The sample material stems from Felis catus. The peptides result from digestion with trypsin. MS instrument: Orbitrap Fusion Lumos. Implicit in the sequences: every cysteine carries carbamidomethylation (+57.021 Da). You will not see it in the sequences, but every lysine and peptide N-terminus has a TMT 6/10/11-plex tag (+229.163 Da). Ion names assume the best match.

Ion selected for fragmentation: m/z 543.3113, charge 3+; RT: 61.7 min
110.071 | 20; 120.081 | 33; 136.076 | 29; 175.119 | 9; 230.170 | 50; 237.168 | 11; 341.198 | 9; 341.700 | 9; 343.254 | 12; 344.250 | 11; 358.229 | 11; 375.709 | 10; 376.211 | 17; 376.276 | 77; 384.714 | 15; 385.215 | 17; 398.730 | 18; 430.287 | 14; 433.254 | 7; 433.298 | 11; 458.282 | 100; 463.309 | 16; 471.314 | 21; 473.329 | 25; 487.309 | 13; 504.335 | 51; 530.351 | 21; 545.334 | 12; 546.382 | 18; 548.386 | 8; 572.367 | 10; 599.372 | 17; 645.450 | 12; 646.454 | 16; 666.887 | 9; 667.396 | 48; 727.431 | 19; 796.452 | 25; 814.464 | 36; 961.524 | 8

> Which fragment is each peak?
120.08 immonium F, 136.08 immonium Y, 230.17 intact tag, 358.23 b1, 376.28 y1, 471.31 b2, 487.31 y2-NH3, 504.34 y2, 599.37 b4, 667.40 y3, 727.43 b5, 796.45 b6-H2O, 814.46 b6, 961.52 b7

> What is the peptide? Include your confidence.
QLAGQSFYQK
Probability: 99%
Not ruled out: none in contention